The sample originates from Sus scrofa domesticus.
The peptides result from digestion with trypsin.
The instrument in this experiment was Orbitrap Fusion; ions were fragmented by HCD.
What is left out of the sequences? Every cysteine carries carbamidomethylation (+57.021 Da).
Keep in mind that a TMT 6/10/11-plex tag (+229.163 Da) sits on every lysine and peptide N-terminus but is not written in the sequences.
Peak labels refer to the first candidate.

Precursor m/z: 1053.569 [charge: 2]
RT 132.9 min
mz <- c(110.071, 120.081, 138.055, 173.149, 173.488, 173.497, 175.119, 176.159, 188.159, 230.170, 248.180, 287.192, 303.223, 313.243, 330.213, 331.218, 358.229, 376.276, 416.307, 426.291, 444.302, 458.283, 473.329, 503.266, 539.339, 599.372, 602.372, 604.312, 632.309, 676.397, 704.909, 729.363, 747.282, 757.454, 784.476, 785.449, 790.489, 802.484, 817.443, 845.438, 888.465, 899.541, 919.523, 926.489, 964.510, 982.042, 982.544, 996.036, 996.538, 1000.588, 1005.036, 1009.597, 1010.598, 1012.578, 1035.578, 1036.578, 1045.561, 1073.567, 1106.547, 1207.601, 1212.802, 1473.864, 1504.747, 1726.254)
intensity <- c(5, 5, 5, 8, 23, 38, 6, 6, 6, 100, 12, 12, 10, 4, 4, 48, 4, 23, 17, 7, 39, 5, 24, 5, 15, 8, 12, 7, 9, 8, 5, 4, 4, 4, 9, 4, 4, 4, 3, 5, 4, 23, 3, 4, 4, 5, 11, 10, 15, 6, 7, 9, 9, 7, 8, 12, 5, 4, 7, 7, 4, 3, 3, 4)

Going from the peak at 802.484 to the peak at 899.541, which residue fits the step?
The gap is 97.057, which matches proline (P), residue mass 97.053.

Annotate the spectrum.
y2 +KP 473.329
y3 +E 602.372
y5 +SI 802.484
y6 +P 899.541
y7 +T 1000.588
y14 2+ 888.465
b1 +T 331.218
b2 +L 444.302
b6 845.438
b8 +FN 1106.547
b9 +T 1207.601
b14 2+ 996.036
y5-H2O 784.476
b2-H2O 426.291
a1 303.223
a2 416.307
a6 817.443
immonium F 120.081
whole tag 230.170
b14 2+ iso1 996.538

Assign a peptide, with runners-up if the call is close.
TLPSGCFNTPSIEKP
Match confidence: 99%

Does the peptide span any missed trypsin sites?
It has none.

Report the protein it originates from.
Laminin subunit gamma-1 (LAMC1, A0A8D0REQ7), residues 1594 to 1608.